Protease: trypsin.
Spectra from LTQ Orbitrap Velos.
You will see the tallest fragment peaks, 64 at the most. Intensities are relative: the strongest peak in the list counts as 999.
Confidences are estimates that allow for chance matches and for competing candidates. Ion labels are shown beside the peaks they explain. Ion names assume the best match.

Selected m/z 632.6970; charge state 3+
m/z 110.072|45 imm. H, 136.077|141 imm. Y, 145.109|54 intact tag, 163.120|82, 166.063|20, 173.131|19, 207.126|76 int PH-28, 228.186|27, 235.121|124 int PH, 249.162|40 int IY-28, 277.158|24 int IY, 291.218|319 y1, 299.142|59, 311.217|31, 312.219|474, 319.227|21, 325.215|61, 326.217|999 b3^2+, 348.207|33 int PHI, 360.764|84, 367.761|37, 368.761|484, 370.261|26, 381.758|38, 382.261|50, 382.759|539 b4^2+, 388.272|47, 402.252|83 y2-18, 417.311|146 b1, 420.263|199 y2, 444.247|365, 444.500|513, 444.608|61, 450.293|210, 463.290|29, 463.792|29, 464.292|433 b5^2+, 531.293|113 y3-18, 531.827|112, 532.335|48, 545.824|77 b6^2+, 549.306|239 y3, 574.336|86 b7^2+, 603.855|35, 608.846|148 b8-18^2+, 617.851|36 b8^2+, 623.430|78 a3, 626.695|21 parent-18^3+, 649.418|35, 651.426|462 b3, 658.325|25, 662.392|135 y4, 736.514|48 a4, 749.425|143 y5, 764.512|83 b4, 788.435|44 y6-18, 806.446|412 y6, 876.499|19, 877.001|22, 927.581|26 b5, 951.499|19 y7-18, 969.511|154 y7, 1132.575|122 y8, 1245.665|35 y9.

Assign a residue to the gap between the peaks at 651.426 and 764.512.
gap=113.086; residue=leucine or isoleucine (L/I); residue mass=113.084

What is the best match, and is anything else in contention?
[iTRAQ4plex]-K[iTRAQ4plex]PHIYYGSLEEK[iTRAQ4plex] (probable, 90%)

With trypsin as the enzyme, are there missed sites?
None were missed.

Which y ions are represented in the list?
y1, y2, y3, y4, y5, y6, y7, y8 and y9.

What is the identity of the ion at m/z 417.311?
The peak at m/z 417.311 is b1: the first residue (K), charge 1+.